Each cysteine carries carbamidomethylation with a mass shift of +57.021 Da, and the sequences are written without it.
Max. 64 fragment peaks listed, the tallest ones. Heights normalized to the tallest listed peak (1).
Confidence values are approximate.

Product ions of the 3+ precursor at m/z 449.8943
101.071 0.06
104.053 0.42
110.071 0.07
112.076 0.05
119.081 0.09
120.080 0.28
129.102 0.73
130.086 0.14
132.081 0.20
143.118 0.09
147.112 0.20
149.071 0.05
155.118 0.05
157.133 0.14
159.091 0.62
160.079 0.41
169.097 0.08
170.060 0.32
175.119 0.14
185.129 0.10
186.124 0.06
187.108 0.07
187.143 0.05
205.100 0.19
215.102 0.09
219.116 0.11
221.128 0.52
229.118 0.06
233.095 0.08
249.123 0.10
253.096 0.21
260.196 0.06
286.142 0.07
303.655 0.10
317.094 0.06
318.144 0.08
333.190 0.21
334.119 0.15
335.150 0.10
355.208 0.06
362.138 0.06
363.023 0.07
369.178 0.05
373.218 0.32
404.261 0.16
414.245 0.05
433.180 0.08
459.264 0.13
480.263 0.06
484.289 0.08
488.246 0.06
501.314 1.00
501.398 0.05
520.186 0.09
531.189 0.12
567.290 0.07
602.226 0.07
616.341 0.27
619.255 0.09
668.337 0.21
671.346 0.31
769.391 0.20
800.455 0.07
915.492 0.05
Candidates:
* WM[Oxidation]VDAIDPTRK	almost certain
PTMs: oxidation on M2
Intensity explained: 40%
Backbone bonds with an ion: 8 of 10
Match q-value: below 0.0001
Organism: Homo sapiens
Observed mass: 1346.661 Da
Order not shown by the fragments: W1-M2, T9-R10
Fragment ions: 104.053 is Imm-M; 129.102 is y1-H2O; 130.086 is y1-NH3; 147.112 is y1; 159.091 is Imm-W; 334.119 is b2; 355.208 is int(PTR); 362.138 is int(M[Oxidation]VD); 404.261 is y3; 484.289 is y4-NH3; 501.314 is y4; 616.341 is y5; 619.255 is b5; 800.455 is y7; 915.492 is y8
Another precursor seems to contribute: MTTSFWK/2 at m/z 450.72, with 233.095 is b2; 333.190 is y2; 480.263 is y3; 567.290 is y4; 668.337 is y5; 769.391 is y6

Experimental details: The study's record names Caenorhabditis elegans and Homo sapiens. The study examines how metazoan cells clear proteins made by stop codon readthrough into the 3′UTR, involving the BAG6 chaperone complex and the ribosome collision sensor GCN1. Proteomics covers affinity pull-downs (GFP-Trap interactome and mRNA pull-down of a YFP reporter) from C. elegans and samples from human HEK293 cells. Protease for the digest: trypsin. Instrument used: Q Exactive HF. Fragmentation used: HCD.